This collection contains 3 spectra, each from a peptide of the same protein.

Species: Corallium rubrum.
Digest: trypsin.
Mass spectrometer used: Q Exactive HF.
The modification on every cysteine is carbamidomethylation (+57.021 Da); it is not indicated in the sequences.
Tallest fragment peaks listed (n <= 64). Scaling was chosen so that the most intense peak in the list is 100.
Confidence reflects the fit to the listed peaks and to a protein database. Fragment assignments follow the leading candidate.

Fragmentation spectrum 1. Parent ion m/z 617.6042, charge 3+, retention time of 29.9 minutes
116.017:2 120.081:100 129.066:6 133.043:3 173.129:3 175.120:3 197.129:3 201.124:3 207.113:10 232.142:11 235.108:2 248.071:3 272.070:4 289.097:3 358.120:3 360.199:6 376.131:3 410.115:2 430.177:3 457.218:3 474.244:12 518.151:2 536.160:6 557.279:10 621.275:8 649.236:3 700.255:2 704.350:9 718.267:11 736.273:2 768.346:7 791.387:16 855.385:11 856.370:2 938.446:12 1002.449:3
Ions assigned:
  175.120 y(1)
  232.142 y(2)
  360.199 y(3)
  474.244 y(4)
  621.275 y(5)
  768.346 y(6)
  855.385 y(7)
  1002.449 y(8)
  289.097 b(2)
  376.131 b(3)
  536.160 b(4)
  649.236 b(5)
  736.273 b(6)
  457.218 y(4)-NH3
  557.279 y(5)-CH4SO
  704.350 y(6)-CH4SO
  791.387 y(7)-CH4SO
  938.446 y(8)-CH4SO
  272.070 b(2)-NH3
  358.120 b(3)-H2O
  518.151 b(4)-H2O
  718.267 b(6)-H2O
  173.129 internal IS-CO
  201.124 internal IS
  207.113 internal FS-CO
  235.108 internal FS
  248.071 internal CS
  120.081 Imm-F
  133.043 Imm-C(cam)
Likeliest peptide: QCSCISIFSFM[Oxidation]NQGR - 0.99

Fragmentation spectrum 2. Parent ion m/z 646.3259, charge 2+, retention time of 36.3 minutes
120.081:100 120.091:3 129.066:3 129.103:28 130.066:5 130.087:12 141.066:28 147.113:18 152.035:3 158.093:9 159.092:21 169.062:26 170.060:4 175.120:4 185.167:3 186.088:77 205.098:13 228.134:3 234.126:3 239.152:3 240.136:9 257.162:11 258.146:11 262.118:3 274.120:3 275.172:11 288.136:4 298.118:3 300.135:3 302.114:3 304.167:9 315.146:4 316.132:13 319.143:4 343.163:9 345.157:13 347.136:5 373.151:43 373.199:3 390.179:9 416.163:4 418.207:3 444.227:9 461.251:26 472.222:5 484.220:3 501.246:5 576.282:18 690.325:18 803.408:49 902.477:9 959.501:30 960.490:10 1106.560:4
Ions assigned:
  147.113 y(1)
  275.172 y(2)
  461.251 y(3)
  576.282 y(4)
  690.325 y(5)
  803.408 y(6)
  902.477 y(7)
  959.501 y(8)
  1106.560 y(9)
  186.088 b(2)
  390.179 b(4)
  129.103 y(1)-H2O
  130.087 y(1)-NH3
  257.162 y(2)-H2O
  258.146 y(2)-NH3
  444.227 y(3)-NH3
  169.062 b(2)-NH3
  315.146 b(3)-H2O
  316.132 b(3)-NH3
  373.151 b(4)-NH3
  472.222 b(5)-NH3
  158.093 a(2)
  205.098 internal FG
  228.134 internal LN
  234.126 internal NF-CO
  262.118 internal NF
  274.120 internal DW-CO
  302.114 internal DW
  304.167 internal FGV
  319.143 internal NFG
  343.163 internal LND
  418.207 internal NFGV
  120.081 Imm-F
  159.092 Imm-W
Likeliest peptide: ANFGVLNDWQK - 0.99

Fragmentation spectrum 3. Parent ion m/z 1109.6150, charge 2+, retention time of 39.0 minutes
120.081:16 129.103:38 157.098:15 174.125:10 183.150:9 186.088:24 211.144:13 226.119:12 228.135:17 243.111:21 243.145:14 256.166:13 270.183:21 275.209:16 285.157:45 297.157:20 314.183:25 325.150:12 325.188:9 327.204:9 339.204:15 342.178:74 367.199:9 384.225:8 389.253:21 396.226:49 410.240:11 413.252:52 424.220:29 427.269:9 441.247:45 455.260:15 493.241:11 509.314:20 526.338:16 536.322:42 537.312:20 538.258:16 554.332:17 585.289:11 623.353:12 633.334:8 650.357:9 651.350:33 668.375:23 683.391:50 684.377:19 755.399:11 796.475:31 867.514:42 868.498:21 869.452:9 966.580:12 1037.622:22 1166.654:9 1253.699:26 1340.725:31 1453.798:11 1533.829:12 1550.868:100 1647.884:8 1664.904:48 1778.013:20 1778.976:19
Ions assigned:
  275.209 y(2)
  389.253 y(3)
  536.322 y(4)
  683.391 y(5)
  796.475 y(6)
  867.514 y(7)
  966.580 y(8)
  1037.622 y(9)
  1166.654 y(10)
  1253.699 y(11)
  1340.725 y(12)
  1453.798 y(13)
  1550.868 y(14)
  1664.904 y(15)
  157.098 b(2)
  285.157 b(3)
  342.178 b(4)
  441.247 b(5)
  554.332 b(6)
  668.375 b(7)
  1533.829 y(14)-NH3
  1647.884 y(15)-NH3
  325.150 b(4)-NH3
  424.220 b(5)-NH3
  651.350 b(7)-NH3
  129.103 a(2)
  314.183 a(4)
  413.252 a(5)
  526.338 a(6)
  183.150 internal PL-CO
  186.088 internal GQ
  211.144 internal PL
  228.135 internal IN
  243.111 internal GQG
  243.145 internal NK
  270.183 internal GVI
  325.188 internal INP
  327.204 internal VIN
  384.225 internal GVIN
  585.289 internal PLSSEA
  120.081 Imm-F
Likeliest peptide: VGQGVINPLSSEAVALFFNKK - 0.99

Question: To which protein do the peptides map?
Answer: Scleritin (I1VRM5).

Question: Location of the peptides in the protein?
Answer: VGQGVINPLSSEAVALFFNKK (37-57), ANFGVLNDWQK (78-88), QCSCISIFSFMNQGR (90-104).

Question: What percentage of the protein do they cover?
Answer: They account for 47 of the protein's 155 residues (30%).